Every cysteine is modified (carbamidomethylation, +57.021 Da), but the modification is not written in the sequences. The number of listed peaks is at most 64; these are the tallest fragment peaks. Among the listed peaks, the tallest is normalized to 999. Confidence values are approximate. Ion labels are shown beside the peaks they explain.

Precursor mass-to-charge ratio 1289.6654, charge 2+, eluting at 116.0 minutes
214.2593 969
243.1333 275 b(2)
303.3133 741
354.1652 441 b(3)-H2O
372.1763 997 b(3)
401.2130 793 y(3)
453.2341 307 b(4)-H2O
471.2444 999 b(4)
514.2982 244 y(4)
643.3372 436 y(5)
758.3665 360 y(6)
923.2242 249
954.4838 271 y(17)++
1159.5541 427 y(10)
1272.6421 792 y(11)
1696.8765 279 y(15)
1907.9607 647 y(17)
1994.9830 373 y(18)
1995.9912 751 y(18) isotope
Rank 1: ELEVISPNPLDVISTNVN(+0.98)EIPER, probability 99%
Modified residues: deamidation on N18
Elemental formula: C112H184N28O41
Theoretical neutral mass: 2577.3174 Da
Error: -0.4 ppm
Matched intensity: 81%
Backbone bonds with an ion: 12 of 22
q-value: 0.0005
Protein: Hemicentin-1 (HMCN1, A0A2B4SKM3)
Residues: 604-626
Species: Stylophora pistillata
Order not fixed by the main ion series: E1-L2, P7-N8, P9-V12, S14-V17, P21-R23

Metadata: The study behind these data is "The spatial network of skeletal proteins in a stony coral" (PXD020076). organism=Stylophora pistillata. Sample conditions: material: skeleton (cleaned skeletal powder); treatment: BS3 cross-linking; extract: EDTA-soluble skeletal organic matrix. Digestion: trypsin. Instrument for these spectra: Q Exactive HF.